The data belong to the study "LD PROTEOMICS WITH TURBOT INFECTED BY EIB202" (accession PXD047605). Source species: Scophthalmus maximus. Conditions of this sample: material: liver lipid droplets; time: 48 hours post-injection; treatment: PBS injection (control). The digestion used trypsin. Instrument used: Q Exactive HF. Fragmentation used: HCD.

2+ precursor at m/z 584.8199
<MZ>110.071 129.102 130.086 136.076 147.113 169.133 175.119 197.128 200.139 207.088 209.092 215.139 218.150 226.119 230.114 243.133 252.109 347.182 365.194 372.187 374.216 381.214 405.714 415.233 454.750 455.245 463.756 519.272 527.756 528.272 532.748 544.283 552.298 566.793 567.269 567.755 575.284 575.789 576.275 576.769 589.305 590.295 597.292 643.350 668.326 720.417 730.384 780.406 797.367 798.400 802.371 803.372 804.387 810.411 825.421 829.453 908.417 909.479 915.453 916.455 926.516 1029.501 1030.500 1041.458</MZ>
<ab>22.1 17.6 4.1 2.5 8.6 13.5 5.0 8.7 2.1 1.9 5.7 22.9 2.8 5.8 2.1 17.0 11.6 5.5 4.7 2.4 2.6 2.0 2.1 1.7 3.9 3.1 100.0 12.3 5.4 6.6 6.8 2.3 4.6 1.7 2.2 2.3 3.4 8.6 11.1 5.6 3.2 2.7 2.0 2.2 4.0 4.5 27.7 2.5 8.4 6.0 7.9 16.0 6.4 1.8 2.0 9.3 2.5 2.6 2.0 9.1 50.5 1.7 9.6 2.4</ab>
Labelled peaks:
mz,ion
147.113,y1 +K
643.350,y5
730.384,y6 +S
829.453,y7 +V
415.233,y7^2
926.516,y8 +P
463.756,y8^2
528.272,y9^2 +E
243.133,b2 +IE
129.102,y1-H2O
130.086,y1-NH3
909.479,y8-NH3
454.750,y8-H2O^2
455.245,y8-NH3^2
519.272,y9-H2O^2
215.139,a2
169.133,PV-CO internal
197.128,PV internal
ID: IEPVSNRPEK
P(correct): 0.99
PTMs: none | Mass error: +0.4 ppm | Matched intensity: 58% | Bonds covered: 6 of 9 | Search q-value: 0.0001 | Precursor neutral mass: 1167.625 Da | Order taken from the database: N6-E9